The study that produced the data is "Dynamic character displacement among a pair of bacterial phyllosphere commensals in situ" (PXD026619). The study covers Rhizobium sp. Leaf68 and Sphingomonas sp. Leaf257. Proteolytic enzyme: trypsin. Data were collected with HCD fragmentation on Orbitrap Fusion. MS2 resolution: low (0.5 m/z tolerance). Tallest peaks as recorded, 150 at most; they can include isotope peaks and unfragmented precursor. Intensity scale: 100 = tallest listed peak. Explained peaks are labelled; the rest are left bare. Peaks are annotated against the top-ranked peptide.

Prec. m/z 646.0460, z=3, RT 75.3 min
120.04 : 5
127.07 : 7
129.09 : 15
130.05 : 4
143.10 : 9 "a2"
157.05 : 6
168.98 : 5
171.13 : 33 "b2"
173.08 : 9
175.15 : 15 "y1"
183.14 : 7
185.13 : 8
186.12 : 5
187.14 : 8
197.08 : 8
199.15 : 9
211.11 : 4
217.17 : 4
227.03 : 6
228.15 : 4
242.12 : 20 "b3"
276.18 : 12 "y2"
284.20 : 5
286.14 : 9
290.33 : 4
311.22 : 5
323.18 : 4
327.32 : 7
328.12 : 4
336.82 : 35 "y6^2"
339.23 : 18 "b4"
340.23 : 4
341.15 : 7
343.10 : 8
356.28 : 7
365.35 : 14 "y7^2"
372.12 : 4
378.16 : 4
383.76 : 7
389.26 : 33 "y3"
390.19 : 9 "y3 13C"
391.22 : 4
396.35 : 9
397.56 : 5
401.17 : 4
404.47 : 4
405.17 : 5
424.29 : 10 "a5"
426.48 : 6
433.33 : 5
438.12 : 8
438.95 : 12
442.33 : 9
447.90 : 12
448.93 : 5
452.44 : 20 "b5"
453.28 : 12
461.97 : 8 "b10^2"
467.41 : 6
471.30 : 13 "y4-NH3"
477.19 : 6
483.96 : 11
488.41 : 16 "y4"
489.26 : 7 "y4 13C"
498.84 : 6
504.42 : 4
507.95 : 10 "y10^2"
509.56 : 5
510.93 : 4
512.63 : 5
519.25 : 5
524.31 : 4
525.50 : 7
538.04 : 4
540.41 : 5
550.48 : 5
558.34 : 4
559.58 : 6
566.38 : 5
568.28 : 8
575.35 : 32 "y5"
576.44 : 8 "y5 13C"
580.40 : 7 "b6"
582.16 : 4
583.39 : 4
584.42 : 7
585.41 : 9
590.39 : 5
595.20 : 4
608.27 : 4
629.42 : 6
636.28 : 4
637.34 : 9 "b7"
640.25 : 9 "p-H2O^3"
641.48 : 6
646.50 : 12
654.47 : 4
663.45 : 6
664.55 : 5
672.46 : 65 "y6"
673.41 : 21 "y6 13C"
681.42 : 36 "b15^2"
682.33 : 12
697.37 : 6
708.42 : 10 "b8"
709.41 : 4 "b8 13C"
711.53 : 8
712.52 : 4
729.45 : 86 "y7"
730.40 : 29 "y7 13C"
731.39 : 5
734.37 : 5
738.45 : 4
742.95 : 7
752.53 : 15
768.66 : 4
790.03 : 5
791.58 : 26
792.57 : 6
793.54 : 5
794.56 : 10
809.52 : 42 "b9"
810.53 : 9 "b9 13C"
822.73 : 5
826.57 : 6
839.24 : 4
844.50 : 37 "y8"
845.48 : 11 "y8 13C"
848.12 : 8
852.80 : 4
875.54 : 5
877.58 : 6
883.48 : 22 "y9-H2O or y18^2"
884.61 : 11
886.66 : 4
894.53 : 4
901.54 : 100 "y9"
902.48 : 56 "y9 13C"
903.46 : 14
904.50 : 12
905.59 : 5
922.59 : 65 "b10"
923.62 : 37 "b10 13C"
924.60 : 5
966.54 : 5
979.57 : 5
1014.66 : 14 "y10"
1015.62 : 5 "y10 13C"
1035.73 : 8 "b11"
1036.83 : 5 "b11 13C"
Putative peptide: LGAPIKGATLIGDGPSVLTR
Est. probability: 0.99
Calculated monoisotopic mass: 1935.1153 Da; Mass error: +0.4 ppm; Protein match: Metalloprotease TldD (tldD, A0A7Y7QUV5); Neutral mass: 1935.116 Da; Stretches of unproven order: L1-G2